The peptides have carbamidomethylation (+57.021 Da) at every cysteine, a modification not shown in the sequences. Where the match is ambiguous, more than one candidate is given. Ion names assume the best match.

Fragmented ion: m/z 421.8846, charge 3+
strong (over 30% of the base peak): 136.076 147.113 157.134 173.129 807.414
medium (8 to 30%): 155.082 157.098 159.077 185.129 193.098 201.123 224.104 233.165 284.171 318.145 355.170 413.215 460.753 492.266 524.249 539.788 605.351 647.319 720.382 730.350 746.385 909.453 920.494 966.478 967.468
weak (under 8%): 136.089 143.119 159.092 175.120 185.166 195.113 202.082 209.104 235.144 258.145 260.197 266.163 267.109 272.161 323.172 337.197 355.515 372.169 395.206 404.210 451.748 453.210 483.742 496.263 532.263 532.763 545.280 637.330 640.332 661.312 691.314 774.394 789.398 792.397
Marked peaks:
- y1, 147.113
- y3, 413.215
- y5, 647.319
- y6, 746.385
- y7, 909.453
- y8, 966.478
- y8++, 483.742
- y9++, 532.263
- b2, 201.123
- y2-H2O, 258.145
- y3-H2O, 395.206
- a2, 173.129
- int(PGY), 318.145
- int(SFH), 372.169
- immonium Y, 136.076
- y9++ 13C, 532.763
Rank 1: ISPGYVSFHEK
How sure: 0.99
Runners-up: nothing close
Mods: none | Elemental formula: C59H86N14O17 | Calculated mass: 1262.6295 Da | Error: +1.9 ppm | Explained intensity: 37% | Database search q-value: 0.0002 | Observed mass: 1262.632 Da

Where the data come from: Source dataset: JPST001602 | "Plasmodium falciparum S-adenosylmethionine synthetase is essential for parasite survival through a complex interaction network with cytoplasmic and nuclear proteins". Conditions of this sample: organism: Plasmodium falciparum; strain: NF54; extract: streptavidin pull-down of biotinylated proteins; method: nanoLC-MS/MS Orbitrap Exploris 480 DDA positive mode. The digest was prepared with trypsin. The fragments were produced by HCD.